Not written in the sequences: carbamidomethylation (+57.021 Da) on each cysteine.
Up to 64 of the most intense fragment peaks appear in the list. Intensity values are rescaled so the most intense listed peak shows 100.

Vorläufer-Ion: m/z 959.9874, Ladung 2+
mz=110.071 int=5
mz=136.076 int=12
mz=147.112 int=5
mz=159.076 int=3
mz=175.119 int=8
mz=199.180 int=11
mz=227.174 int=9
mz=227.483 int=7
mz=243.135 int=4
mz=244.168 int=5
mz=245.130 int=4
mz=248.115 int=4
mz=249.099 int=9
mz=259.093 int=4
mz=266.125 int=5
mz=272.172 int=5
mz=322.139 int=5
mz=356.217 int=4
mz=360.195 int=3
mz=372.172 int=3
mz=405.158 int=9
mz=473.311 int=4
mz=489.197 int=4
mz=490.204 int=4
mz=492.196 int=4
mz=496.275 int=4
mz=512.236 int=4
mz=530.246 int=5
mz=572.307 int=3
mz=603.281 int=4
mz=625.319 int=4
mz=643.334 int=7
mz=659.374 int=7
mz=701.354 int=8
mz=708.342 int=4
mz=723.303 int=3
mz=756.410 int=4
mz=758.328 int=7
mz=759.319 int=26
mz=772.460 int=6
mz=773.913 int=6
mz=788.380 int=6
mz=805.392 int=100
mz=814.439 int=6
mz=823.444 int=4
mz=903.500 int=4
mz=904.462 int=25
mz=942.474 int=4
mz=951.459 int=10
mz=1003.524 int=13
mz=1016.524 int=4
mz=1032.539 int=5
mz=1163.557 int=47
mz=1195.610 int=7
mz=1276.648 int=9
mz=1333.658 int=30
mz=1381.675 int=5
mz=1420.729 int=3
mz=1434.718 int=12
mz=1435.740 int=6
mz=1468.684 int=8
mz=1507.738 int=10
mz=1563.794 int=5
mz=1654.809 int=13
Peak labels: 175.119 is y1 +R, 360.195 is y3 +GQ, 708.342 is y7, 805.392 is y8 +P, 904.462 is y9 +V, 1003.524 is y10 +V, 1163.557 is y11 +C, 1276.648 is y12 +I, 1333.658 is y13 +G, 1434.718 is y14 +T, 227.174 is b2 +LL, 356.217 is b3 +E, 643.334 is b6 +ETG, 756.410 is b7 +I, 788.380 is y8-NH3, 625.319 is b6-H2O, 199.180 is a2, 951.459 is precursor-NH3^2, 243.135 is internal LE, 259.093 is internal EE
Suggested sequence: LLEETGICVVPGSGFGQR, near certain
PTMs: only the fixed ones; Molecular formula: C83H135N23O27S; Monoisotopic mass: 1917.9618 Da; Error: -0.8 ppm; Intensity explained: 54%; Bond coverage: 12 of 17; Order not fixed by the main ion series: G12-F15, G16-Q17
Looks chimeric with: TGYESGEYEMLGEGLGVK, 2+, precursor 959.94. Ions: 147.112 is y1, 159.076 is b2, 322.139 is b3, 659.374 is y7, 772.460 is y8, 903.500 is y9, 1032.539 is y10

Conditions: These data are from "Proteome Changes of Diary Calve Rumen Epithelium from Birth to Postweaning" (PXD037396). The sample was taken from Bos taurus. Sample conditions: strain: Holstein; material: rumen epithelium. The peptides come from proteins digested with trypsin. Instrument: Q Exactive HF, HCD.